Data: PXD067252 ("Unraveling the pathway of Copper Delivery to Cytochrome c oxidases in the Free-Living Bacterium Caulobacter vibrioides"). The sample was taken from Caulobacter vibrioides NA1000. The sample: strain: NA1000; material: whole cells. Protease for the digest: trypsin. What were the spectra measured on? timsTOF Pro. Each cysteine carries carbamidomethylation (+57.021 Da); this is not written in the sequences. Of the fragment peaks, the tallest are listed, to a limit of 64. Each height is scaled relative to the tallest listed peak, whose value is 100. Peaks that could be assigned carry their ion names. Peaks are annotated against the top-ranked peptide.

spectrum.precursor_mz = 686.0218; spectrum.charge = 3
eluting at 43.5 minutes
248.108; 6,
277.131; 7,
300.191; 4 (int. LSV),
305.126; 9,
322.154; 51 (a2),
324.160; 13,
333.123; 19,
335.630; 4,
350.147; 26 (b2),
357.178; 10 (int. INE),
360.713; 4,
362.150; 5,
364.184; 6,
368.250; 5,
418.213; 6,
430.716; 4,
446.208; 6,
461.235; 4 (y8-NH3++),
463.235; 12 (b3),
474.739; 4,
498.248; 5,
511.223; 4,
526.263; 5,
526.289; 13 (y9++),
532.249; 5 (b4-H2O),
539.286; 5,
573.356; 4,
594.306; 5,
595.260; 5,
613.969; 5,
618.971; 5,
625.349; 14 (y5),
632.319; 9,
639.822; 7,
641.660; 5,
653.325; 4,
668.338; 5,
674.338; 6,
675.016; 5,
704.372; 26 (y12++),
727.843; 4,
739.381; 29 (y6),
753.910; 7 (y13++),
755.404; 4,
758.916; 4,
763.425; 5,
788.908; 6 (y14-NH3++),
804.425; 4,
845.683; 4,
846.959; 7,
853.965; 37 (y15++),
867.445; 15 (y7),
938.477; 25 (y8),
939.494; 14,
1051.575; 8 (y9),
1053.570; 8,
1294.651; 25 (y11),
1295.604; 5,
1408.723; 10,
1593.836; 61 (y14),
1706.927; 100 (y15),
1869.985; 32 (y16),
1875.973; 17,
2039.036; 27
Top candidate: WYLSVINEIAQNHDVVR (0.99)
Chemical formula: C93H142N26O27; Explained intensity: 63%; Bond coverage: 11 of 16; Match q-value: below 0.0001; Protein: Nucleotidyltransferase family protein (CCNA_01210, A0A0H3C7D9); Protein's organism: Caulobacter vibrioides; Order taken from the database: N7-E8, H13-R17